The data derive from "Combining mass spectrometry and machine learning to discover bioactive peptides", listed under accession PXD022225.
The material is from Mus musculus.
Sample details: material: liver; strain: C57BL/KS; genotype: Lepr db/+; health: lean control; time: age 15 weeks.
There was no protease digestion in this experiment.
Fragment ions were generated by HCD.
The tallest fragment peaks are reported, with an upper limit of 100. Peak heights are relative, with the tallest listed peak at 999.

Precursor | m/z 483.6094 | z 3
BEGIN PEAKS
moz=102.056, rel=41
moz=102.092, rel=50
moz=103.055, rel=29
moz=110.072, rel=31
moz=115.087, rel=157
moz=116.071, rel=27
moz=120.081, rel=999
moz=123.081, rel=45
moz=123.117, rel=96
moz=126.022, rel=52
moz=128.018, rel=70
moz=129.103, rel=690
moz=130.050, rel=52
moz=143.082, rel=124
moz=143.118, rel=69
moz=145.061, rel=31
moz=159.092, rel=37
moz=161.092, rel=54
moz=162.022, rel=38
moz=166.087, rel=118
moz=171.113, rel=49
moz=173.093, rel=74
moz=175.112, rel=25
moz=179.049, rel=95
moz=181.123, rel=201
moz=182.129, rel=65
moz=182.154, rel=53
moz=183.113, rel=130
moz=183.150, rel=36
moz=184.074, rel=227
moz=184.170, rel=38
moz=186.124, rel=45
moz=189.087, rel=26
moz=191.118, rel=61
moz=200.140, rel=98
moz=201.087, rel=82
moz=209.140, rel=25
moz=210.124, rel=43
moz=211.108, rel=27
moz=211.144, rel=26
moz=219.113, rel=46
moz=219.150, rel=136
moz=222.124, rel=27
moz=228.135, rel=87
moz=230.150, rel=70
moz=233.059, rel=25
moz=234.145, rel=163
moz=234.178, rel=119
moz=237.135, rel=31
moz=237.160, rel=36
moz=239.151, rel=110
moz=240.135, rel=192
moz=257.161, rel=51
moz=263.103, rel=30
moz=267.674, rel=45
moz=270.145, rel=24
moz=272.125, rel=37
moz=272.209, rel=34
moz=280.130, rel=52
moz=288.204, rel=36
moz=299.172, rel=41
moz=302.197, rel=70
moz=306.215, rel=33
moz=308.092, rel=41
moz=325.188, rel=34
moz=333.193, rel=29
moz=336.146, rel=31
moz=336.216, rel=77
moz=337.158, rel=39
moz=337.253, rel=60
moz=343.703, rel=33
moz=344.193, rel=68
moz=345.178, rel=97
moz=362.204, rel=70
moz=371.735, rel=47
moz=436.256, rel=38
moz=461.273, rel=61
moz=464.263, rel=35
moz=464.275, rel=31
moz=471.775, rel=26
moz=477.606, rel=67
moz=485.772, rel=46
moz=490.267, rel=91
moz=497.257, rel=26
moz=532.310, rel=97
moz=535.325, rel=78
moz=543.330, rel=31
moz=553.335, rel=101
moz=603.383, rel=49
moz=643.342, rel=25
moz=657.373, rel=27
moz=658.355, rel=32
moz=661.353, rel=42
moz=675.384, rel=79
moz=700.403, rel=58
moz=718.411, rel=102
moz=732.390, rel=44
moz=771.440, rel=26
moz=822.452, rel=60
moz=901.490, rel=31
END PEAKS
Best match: QVTKLFAEAVQKS (99%)
Modified residues: none | Calculated monoisotopic mass: 1447.8035 Da | Explained intensity: 31% | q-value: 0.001 | Protein match: Carbamoyl-phosphate synthase [ammonia], mitochondrial (Cps1, Q8C196) | Protein positions: 1468-1480 | Residues the ladder does not order: Q1-V2, T3-F6, K12-S13
Peak annotations: 234.15 is y2, 362.20 is y3, 461.27 is y4, 532.31 is y5, 661.35 is y6, 732.39 is y7, 228.14 is b2, 344.19 is y3-H2O, 345.18 is y3-NH3, 173.09 is y3-NH3++, 643.34 is y6-H2O, 210.12 is b2-H2O, 211.11 is b2-NH3, 553.34 is b5-NH3, 700.40 is b6-NH3, 771.44 is b7-NH3, 485.77 is b9-H2O++, 200.14 is a2, 477.61 is p-H2O+++, 272.13 is int(AEA), 299.17 is int(AVQ), 102.06 is E immonium, 120.08 is F immonium